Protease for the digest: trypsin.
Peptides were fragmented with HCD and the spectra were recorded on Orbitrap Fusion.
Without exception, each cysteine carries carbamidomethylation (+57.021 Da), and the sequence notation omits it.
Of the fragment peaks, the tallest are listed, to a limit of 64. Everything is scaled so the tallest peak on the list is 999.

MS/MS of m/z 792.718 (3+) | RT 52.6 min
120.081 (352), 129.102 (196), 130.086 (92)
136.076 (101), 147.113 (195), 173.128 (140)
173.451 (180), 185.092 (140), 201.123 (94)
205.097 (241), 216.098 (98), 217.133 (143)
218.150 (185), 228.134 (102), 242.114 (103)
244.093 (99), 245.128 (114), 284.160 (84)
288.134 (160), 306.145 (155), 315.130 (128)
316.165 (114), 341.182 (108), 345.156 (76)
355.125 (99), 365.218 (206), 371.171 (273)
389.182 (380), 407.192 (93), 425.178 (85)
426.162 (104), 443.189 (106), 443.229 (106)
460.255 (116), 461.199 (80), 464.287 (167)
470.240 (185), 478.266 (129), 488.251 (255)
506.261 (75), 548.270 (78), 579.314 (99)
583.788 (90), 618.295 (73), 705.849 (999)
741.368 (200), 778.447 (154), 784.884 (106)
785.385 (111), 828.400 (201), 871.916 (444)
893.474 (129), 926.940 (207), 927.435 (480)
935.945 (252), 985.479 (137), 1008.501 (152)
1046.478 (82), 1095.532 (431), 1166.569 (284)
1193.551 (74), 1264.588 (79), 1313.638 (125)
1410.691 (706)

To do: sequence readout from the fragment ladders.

Converting the precursor at m/z 792.718 (3+) to neutral mass gives 2375.132 Da.

y ions: C-terminus first, starting mass water plus a proton (19.018):
y1 147.113: +128.095 = K
y2 218.150: +71.037 = A
y3 365.218: +147.068 = F
y4 464.287: +99.069 = V
y5 579.314: +115.027 = D
y7 778.447: +199.133 = a gap that could be A + K
y8 893.474: +115.027 = D
y9 1008.501: +115.027 = D
y10 1095.532: +87.031 = S
y11 1166.569: +71.037 = A
y12 1313.638: +147.069 = F
y13 1410.691: +97.053 = P
Step from the last y ion to MH+: 965.45 = a stretch of undetermined residues

Here is the b series, read from the N-terminus and starting from a proton (1.007):
b2 205.097: +204.090 = a gap that could be F + G
b3 306.145: +101.048 = T
b4 407.192: +101.047 = T
b5 506.261: +99.069 = V

Joining the ladders at b 506.261 and y 1410.691: 460.19 = a stretch of undetermined residues

Together the steps give [204.090 Da]TTV[460.19 Da]PFASDD[199.133 Da]DVFAK, with each open stretch written as its mass.

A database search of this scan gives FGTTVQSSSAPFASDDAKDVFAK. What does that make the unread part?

- FG: calculated 204.090, observed 204.090
- QSSSA: calculated 460.192, observed 460.19
- AK: calculated 199.132, observed 199.133
The whole peptide comes to 2375.128 Da, against 2375.132 measured.

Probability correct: 99%
Peaks accounted for:
* 120.081 = imm(F)
* 129.102 = y1-H2O+
* 130.086 = y1-NH3+
* 147.113 = y1+
* 201.123 = y2-NH3+
* 205.097 = b2+
* 216.098 = internal-QS
* 217.133 = internal-PF-CO
* 218.150 = y2+
* 228.134 = internal-VQ
* 245.128 = internal-PF
* 288.134 = b3-H2O+
* 306.145 = b3+
* 316.165 = internal-APF
* 365.218 = y3+
* 389.182 = b4-H2O+
* 407.192 = b4+
* 464.287 = y4+
* 478.266 = a5+
* 488.251 = b5-H2O+
* 506.261 = b5+
* 548.270 = y10++
* 579.314 = y5+
* 583.788 = y11++
* 705.849 = y13++
* 741.368 = y14++
* 778.447 = y7+
* 784.884 = y15++
* 785.385 = y15++ iso1
* 828.400 = y16++
* 871.916 = y17++
* 893.474 = y8+
* 926.940 = y18-H2O++
* 927.435 = y18-NH3++
* 935.945 = y18++
* 985.479 = y19++
* 1008.501 = y9+
* 1046.478 = b11-NH3+
* 1095.532 = y10+
* 1166.569 = y11+
* 1193.551 = b12-NH3+
* 1264.588 = b13-NH3+
* 1313.638 = y12+
* 1410.691 = y13+